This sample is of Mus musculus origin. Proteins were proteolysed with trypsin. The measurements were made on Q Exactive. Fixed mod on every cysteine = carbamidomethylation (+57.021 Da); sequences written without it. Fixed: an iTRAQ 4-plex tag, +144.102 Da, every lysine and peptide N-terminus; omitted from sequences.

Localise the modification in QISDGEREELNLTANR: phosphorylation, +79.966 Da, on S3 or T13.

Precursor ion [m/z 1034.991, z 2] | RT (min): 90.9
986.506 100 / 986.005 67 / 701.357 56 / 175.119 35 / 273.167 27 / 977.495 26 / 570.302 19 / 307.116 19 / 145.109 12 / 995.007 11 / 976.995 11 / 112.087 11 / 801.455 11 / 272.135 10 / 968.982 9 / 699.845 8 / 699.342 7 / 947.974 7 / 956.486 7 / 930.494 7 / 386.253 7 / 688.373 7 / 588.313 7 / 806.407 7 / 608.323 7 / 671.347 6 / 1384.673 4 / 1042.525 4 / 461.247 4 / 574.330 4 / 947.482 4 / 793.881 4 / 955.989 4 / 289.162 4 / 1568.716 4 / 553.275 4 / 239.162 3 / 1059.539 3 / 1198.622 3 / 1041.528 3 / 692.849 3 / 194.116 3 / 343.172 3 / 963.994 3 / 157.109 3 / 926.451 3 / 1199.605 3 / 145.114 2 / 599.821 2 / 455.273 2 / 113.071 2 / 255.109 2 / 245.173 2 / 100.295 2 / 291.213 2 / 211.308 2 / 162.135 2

The modification is assigned to S3: QIS[Phospho]DGEREELNLTANR. With the modification on S3 there is a fit to y6 at 688.373, y12^2+ at 701.357 and y7 at 801.455; with it on T13 there is not.

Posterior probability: 99%
Ions assigned: 112.087 [imm. R-17], 145.109 [tag ion], 157.109 [y1-18], 175.119 [y1], 245.173 [a1], 272.135 [y2-17], 273.167 [b1], 289.162 [y2], 343.172 [y3-17], 386.253 [b2], 455.273 [b3-98], 461.247 [y4], 570.302 [b4-98], 574.330 [y5], 608.323 [y10^2+], 671.347 [y6-17], 688.373 [y6], 692.849 [y12-17^2+], 699.342 [b11-98^2+], 699.845 [b11-98^2+ isotope], 701.357 [y12^2+], 801.455 [y7], 806.407 [b13-98^2+], 930.494 [y8], 986.005 [precursor-98^2+], 986.506 [precursor-98^2+ isotope], 1042.525 [y9-17], 1059.539 [y9], 1198.622 [y10-17], 1384.673 [y12-17]